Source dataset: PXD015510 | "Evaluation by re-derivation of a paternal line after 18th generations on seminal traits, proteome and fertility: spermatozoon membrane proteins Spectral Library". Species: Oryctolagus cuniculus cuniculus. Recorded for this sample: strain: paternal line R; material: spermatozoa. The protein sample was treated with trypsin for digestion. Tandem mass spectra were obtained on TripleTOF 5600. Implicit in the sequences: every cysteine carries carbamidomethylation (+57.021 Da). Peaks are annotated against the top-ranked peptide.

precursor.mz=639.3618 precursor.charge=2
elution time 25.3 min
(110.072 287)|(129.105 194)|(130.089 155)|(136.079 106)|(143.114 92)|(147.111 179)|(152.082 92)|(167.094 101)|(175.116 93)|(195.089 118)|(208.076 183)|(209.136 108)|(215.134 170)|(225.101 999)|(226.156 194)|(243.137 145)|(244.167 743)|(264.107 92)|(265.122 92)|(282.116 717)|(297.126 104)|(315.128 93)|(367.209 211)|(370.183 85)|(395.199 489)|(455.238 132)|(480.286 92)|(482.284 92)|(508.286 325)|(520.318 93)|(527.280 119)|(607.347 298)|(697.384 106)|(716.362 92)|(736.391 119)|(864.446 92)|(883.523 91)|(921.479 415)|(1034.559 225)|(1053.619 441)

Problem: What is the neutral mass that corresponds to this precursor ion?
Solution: (m/z − 1.00728) × 2 = 1276.709 Da.

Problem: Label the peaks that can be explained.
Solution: b2 (225.10), y2 (244.17), b3 (282.12), b4 (395.20), y10 (1053.62), b9 (921.48), b5 (508.29), b6 (607.35), imm(H) (110.07), b10 (1034.56), y1 (147.11), y1-NH3 (130.09), b7 (736.39), internal EQG (315.13), b3-H2O (264.11), a5 (480.29), b8 (864.45), y8 (883.52)

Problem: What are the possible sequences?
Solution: SHGLLVEQGIPK
Conf.: 99%
Other possibilities: none found

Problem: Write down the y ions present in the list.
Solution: y1, y2, y8 and y10.